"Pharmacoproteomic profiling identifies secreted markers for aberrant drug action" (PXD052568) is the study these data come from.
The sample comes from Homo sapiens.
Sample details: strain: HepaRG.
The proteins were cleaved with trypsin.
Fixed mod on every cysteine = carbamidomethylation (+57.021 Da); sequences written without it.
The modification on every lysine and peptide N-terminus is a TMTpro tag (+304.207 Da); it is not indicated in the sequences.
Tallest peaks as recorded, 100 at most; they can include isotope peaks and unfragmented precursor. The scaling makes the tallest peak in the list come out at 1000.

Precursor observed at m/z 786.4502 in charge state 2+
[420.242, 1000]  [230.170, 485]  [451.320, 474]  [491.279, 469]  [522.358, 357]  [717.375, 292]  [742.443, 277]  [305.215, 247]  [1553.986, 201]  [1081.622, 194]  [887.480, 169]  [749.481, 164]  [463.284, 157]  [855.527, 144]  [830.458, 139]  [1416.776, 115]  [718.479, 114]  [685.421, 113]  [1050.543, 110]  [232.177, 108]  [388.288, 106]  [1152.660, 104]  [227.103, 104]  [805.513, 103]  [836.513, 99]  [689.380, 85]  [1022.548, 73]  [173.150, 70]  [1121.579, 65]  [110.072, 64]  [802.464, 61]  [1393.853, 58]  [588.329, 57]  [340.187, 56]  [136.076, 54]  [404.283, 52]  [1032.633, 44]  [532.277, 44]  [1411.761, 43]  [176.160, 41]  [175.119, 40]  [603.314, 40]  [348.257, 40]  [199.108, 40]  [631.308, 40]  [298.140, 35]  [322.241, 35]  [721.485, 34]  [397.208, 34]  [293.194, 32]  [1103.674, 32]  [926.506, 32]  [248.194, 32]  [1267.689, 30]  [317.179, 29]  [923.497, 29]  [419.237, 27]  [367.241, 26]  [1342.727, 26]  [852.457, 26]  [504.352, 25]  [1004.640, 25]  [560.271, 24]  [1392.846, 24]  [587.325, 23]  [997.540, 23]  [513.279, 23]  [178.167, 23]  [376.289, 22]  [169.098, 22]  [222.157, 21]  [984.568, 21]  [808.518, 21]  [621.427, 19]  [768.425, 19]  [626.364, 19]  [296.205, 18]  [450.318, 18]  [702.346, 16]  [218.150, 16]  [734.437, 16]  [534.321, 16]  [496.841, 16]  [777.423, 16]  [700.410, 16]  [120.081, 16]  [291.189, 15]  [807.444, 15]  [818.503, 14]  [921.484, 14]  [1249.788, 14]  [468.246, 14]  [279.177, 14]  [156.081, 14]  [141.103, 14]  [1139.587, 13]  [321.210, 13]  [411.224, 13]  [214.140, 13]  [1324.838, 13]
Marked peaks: 451.320 [y1 +K], 522.358 [y2 +A], 685.421 [y3 +Y], 742.443 [y4 +G], 855.527 [y5 +L], 984.568 [y6 +E], 1081.622 [y7 +P], 1152.660 [y8 +A], 420.242 [b1 +D], 491.279 [b2 +A], 588.329 [b3 +P], 717.375 [b4 +E], 830.458 [b5 +L], 887.480 [b6 +G], 1050.543 [b7 +Y], 1121.579 [b8 +A], 463.284 [a2], 689.380 [a4], 802.464 [a5], 1022.548 [a7], 141.103 [AP-CO internal], 169.098 [AP internal], 199.108 [PE-CO internal], 227.103 [PE internal], 298.140 [APE internal], 340.187 [PEL internal], 397.208 [PELG internal], 411.224 [APEL internal], 560.271 [PELGY internal], 631.308 [PELGYA internal], 136.076 [imm(Y)], 305.215 [tag ion]
Hits:
1. DAPELGYAK - firm
Chemical formula: C59[13C]14H116N12[15N]4O21 | Monoisotopic mass: 1570.8852 Da | Error: +0.4 ppm | Residues the ladder does not order: none